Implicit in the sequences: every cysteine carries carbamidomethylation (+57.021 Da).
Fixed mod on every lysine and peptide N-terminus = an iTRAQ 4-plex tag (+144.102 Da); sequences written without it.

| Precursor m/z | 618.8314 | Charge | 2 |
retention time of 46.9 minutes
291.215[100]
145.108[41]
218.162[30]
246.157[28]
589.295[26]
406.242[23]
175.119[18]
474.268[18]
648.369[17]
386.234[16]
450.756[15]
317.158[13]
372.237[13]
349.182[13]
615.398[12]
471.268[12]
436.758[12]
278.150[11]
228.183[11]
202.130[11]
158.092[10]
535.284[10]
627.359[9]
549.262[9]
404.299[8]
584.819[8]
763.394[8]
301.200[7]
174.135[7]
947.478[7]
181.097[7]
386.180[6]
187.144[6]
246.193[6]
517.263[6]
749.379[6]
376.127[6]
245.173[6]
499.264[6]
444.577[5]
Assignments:
* 291.22 = y1 +K
* 406.24 = y2 +D
* 535.28 = y3 +E
* 648.37 = y4 +L
* 763.39 = y5 +D
* 246.16 = b1 +T
* 474.27 = b3 +ID
* 589.30 = b4 +D
* 218.16 = a1
* 145.11 = intact tag
Best match: TIDDLEDK
Confidence in the match: very strong, 99%
Modified residues: only the fixed ones; Elemental formula: C47[13C]6H89N11[15N]2O20; Precursor mass error: -0.5 ppm; Explained intensity: 52%; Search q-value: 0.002; Protein match: Isoform 2 of Tropomyosin alpha-3 chain (TPM3, P06753-2); Species: Homo sapiens; Measured neutral mass: 1235.648 Da

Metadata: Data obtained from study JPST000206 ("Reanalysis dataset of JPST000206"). The origin of the sample is Homo sapiens. Recorded for this sample: strain: HCT116; material: cells; extract: IMAC phosphopeptide enrichment; itraq mix: metastatic clone (116, 117) and non-metastatic parent clone (114, 115). Digestion protease: trypsin. The experiment used LTQ Orbitrap Velos as its mass spectrometer.